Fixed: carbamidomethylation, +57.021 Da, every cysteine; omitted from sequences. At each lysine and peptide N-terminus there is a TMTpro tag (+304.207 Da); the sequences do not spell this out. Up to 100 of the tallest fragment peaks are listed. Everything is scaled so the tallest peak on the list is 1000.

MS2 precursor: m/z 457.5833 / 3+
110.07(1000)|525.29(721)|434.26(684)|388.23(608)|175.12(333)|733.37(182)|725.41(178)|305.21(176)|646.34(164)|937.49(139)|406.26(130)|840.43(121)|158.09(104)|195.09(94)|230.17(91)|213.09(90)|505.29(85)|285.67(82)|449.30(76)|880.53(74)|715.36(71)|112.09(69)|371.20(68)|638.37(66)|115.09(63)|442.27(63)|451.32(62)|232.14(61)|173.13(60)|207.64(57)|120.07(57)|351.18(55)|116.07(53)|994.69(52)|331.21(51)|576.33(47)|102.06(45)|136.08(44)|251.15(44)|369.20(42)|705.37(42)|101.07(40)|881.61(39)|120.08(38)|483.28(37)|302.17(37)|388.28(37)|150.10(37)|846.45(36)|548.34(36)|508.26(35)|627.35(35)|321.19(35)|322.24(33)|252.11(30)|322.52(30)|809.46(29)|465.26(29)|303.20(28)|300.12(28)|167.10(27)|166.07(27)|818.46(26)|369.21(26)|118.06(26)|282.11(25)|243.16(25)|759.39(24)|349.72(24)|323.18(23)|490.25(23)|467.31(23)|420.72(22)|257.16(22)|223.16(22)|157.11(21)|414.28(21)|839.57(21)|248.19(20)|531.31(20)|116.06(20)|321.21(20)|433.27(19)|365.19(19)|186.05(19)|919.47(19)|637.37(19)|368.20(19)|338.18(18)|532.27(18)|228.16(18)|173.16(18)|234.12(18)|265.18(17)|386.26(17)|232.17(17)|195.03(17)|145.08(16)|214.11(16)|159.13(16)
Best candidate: EPN(deam)SLHGGVR, 0.99
Modified residues: deamidation on N3
Molecular formula: C52[13C]7H96N16[15N]2O19
Calculated monoisotopic mass: 1369.7275 Da
Intensity explained: 71%
Bond coverage: 8 of 9
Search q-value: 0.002
Protein's organism: Homo sapiens
Order taken from the database: G8-V9
What each peak is: y1 (175.12); y3 (331.21); y4 (388.23); y5 (525.29); y6 (638.37); y7 (725.41); y8 (840.43); y8^2+ (420.72); y9 (937.49); b1 (434.26); b2 (531.31); b3 (646.34); b4 (733.37); b5 (846.45); y1-NH3 (158.09); y2-NH3 (257.16); y4-NH3 (371.20); y5-NH3 (508.26); y9-H2O (919.47); b4-H2O (715.36); a1 (406.26); a4 (705.37); a5 (818.46); int HG (195.09); int PN(deam) (213.09); int LH-CO (223.16); int LH (251.15); int HGG (252.11); int PN(deam)S-H2O (282.11); int PN(deam)S (300.12); int SLH (338.18); int HGGV (351.18); int LHGG (365.19); E immonium (102.06); H immonium (110.07); R-NH3 immonium (112.09); tag ion (305.21)

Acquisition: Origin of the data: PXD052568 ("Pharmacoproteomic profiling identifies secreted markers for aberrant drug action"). Source species: Homo sapiens. The sample: strain: HepaRG. Enzyme used for proteolysis: trypsin.